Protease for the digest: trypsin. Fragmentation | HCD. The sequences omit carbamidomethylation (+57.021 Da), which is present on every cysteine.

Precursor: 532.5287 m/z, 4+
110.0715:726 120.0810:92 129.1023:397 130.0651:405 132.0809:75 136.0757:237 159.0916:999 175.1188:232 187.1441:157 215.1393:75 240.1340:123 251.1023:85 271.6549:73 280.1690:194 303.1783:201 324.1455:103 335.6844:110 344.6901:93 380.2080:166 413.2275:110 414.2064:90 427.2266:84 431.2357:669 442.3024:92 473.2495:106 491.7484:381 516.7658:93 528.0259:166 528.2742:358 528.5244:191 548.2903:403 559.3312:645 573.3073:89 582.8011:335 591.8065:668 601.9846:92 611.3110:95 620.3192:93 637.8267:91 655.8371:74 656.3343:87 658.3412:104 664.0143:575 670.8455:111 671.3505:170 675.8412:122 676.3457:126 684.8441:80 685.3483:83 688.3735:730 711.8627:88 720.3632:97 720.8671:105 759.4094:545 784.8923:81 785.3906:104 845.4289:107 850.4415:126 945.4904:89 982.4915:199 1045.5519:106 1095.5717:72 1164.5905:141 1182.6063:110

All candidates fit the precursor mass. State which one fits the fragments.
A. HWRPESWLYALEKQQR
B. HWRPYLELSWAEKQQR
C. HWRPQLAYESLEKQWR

HWRPYLELSWAEKQQR, choice B. Series b and y, matched ions: 12 for A, 27 for B and 5 for C.

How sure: confident
Peak identities:
y1	175.12
y2	303.18
y3	431.24
y4	559.33
y4^2+	280.17
y5	688.37
y5^2+	344.69
y6	759.41
y6^2+	380.21
y7	945.49
y7^2+	473.25
y8^2+	516.77
y9^2+	573.31
y10^2+	637.83
y14^3+	601.98
y15^3+	664.01
b2	324.15
b6^2+	427.23
b7	982.49
b7^2+	491.75
b8	1095.57
b8^2+	548.29
b9	1182.61
b9^2+	591.81
b10^2+	684.84
b11^2+	720.36
b12^2+	784.89
y3-H2O	413.23
y3-NH3	414.21
y4-NH3^2+	271.65
y5-NH3	671.35
y5-H2O^2+	335.68
b9-H2O	1164.59
b9-H2O^2+	582.80
b10-H2O^2+	675.84
p-H2O^4+	528.03
p-NH3^4+	528.27
immonium H	110.07
immonium Y	136.08
immonium W	159.09
p-NH3^4+ M+1	528.52
b10-H2O^2+ M+1	676.35
b10^2+ M+1	685.35
b11^2+ M+1	720.87
b12^2+ M+1	785.39